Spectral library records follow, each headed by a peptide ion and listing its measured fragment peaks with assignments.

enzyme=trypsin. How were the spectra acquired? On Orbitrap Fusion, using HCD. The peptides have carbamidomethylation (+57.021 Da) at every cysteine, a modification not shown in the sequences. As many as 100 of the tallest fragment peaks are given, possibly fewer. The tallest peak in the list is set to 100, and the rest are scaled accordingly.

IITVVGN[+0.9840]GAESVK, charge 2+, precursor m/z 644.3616
120.081 19
126.091 34
129.102 26 y(1)-H2O
130.086 19 y(1)-NH3
131.081 10
136.076 60
141.066 10
143.081 7
143.118 20
147.113 38 y(1)
159.076 16
171.113 12
173.128 40
173.465 13
175.119 16
185.165 14
187.144 9
197.128 14
199.071 9
199.180 100 a(2)
201.123 31
213.160 12
214.155 18
215.139 13
217.082 9
227.175 56 b(2)
228.134 9
235.144 71
240.134 8
242.150 11
246.181 36 y(2)
251.103 8
258.108 16 int GAE
262.085 7
263.139 34
270.108 12
284.197 6
296.197 13
300.192 7 int TVV
310.212 42 b(3)-H2O
328.223 33 b(3)
333.213 8 y(3)
334.176 8
341.218 7
342.093 7
343.198 7
348.188 6
381.286 7
399.296 6 a(4)
403.198 9
409.281 32 b(4)-H2O
413.130 8
413.276 10 int ITVV
414.234 9
427.291 13 b(4)
435.220 11
500.162 9
576.298 9
588.371 52
590.314 22 y(6)
605.325 16
635.360 6 prec-H2O^2
637.840 22
677.345 11
701.455 31
704.358 7
705.342 20 y(7)
719.295 8
762.362 85 y(8)
765.374 10
766.375 17
768.388 31
772.492 17
818.364 7
824.414 19
835.373 8
861.430 85 y(9)
865.443 18
867.454 10
887.518 16
911.530 6
924.561 9
935.443 8
952.470 13
954.487 18
957.501 8
960.498 25 y(10)
980.424 15
1002.544 31
1025.524 53
1029.504 7
1040.572 21
1051.540 23
1061.546 77 y(11)
1065.558 20
1113.560 8
1131.586 13
1139.638 8
1162.564 6
1164.570 7
Estimated probability: 98%

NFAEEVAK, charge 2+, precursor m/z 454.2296
101.071 7
102.055 11 imm. E
104.053 14
110.071 26
112.051 13
120.081 100 imm. F
129.102 74 y(1)-H2O
130.065 7
130.086 22 y(1)-NH3
133.061 7
136.062 41
136.076 50
141.102 8
143.118 33
145.097 7
147.113 57 y(1)
149.486 6
149.494 15
149.503 21
149.512 51
149.522 23
149.531 18
149.539 10
149.556 7
152.057 11
155.118 12
157.133 9
158.092 7
166.061 9
169.134 12
171.113 16
173.092 7
173.128 22
173.458 18
173.467 28
175.119 42
183.113 20
185.165 19
187.107 8
187.144 14
197.128 13
200.139 32 y(2)-H2O
201.123 29 y(2)-NH3
203.121 16
215.139 8
217.097 11
218.150 20 y(2)
219.149 8
221.128 20
223.155 17
229.097 7
229.118 13
233.165 40
234.124 65 a(2)
235.107 9
239.089 16
239.162 8
240.135 8
244.165 23
249.123 18
251.068 13
251.150 43
258.144 8
260.197 10
262.118 10 b(2)
277.119 8
286.139 13
304.161 14
317.218 9 y(3)
322.188 13
348.074 7
353.219 9
364.234 16
437.204 14
440.262 19
446.264 10 y(4)
458.251 7
470.754 9
511.298 18
516.312 7
532.271 7
533.305 8
543.314 16
557.295 7 y(5)-H2O
575.304 23 y(5)
630.327 13
636.312 7
646.340 40 y(6)
648.332 44
656.396 10
676.351 16
677.338 11
681.405 7
692.369 10
737.357 10
793.414 12 y(7)
796.430 8
803.389 8
808.363 7
844.452 8
Estimated probability: 99%

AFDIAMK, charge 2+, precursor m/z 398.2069
86.096 57 imm. L/I
88.039 2 imm. D
101.060 3
102.055 2
104.053 7 imm. M
110.071 15
111.044 7
120.081 100 imm. F
129.055 12
129.102 28 y(1)-H2O
130.086 13 y(1)-NH3
136.076 20
141.102 2
143.118 4
147.065 5
147.107 2
147.113 32 y(1)
157.133 5 int IA-CO
159.091 2
169.134 3
170.060 2
172.116 2
173.128 6
173.457 7
173.467 12
175.119 15
185.128 3 int IA
185.165 6
187.144 2
191.118 36 a(2)
197.128 3
199.180 11
201.123 9 int DI-CO
204.134 5
213.087 4
215.139 3
217.137 8
219.113 7 b(2)
219.149 6
227.175 3
229.118 9 int DI
233.165 23
235.108 2 int FD-CO
243.134 2
244.165 3
246.182 2
249.099 4
249.123 5
249.160 2
251.150 3
255.196 3
257.161 2
260.197 7
261.160 5
262.140 12
263.102 2 int FD
267.109 3
274.186 2
278.153 10 y(2)
283.143 3
288.203 5
300.156 17 int DIA
304.178 2
308.089 5
310.176 2
315.167 2
325.151 3
334.140 4 b(3)
334.667 2
343.234 7
349.191 10 y(3)
356.488 2
362.689 2 y(6)^2
373.171 2
376.187 3 int FDI
387.270 3
391.182 3
407.228 2
421.255 2
437.215 3
441.248 3
462.274 9 y(4)
470.300 2
472.276 3
516.317 2
533.292 6
538.251 10
550.296 4
552.240 3
573.284 2
573.335 15
577.301 19 y(5)
627.236 2
631.340 3
631.802 2
651.334 3
680.364 3
686.421 5
724.371 5 y(6)
744.425 3
Estimated probability: 99%

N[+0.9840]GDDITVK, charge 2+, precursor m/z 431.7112
98.096 11
98.984 9
101.071 9
102.055 7
104.053 8
110.071 67
114.091 5
115.087 7
117.066 6
120.081 33
126.091 22
127.050 28
129.066 9
129.102 77 y(1)-H2O
130.086 58 y(1)-NH3
136.076 78
141.102 5
143.081 5
143.118 11
145.061 55 a(2)
147.113 100 y(1)
149.074 5
155.081 5
157.133 12
158.092 6
159.076 5
159.113 7
169.134 6
171.149 20
173.055 47 b(2)
173.128 25
173.466 7
175.119 32
177.069 5
183.112 6
185.128 7
185.165 23
187.144 9
193.097 5
197.128 27
198.087 11
199.180 7
200.139 7
201.123 18
215.139 31
218.150 10
219.149 6
225.098 5
226.119 6
228.134 6
229.118 6
230.113 15
241.118 8
246.181 40 y(2)
249.160 5
251.150 7
258.144 6
261.156 6
270.072 9 b(3)-H2O
272.172 49
288.082 17 b(3)
288.203 5
294.181 8
296.160 7
301.129 5
312.155 9 int DIT-H2O
322.188 11
330.166 6 int DIT
331.189 8
347.229 60 y(3)
355.161 6
359.028 6
378.150 11
385.099 6 b(4)-H2O
393.224 13
402.271 6
403.109 9 b(4)
427.182 14
445.192 7 int DDIT
460.313 33 y(4)
480.256 6
504.318 6
513.303 6
530.329 7
551.293 6
575.340 43 y(5)
579.352 7
622.330 12
634.317 6
661.369 6
662.372 7
676.363 5
690.366 32 y(6)
693.380 7
694.380 13
698.317 6
747.387 38 y(7)
750.306 5
750.398 7
751.399 13
Estimated probability: 99%

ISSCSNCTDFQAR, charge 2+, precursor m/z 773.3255
133.043 10 imm. C(cam)
136.062 63
152.056 100
161.060 7
169.431 4
173.128 9 a(2)
173.458 36
173.468 25
175.119 11 y(1)
183.112 5 b(2)-H2O
201.086 6
201.123 13 b(2)
204.134 8
220.075 7
225.901 5
232.083 36
244.093 8
246.156 14 y(2)
248.070 12
259.112 5
270.145 7 b(3)-H2O
288.155 6 b(3)
305.182 5
308.090 10
329.146 6
344.103 5
357.182 5
365.105 16
374.215 12 y(3)
381.463 5
432.450 10
433.823 5
444.740 4
476.231 5
521.283 19 y(4)
557.719 5
573.095 5
628.365 8
636.312 6 y(5)
737.358 18 y(6)
897.387 20 y(7)
933.728 6
994.400 5 y(8)-NH3
1011.431 21 y(8)
1087.521 7
1098.463 34 y(9)
1187.948 6
1345.514 10 y(11)
1432.558 8 y(12)
Estimated probability: 99%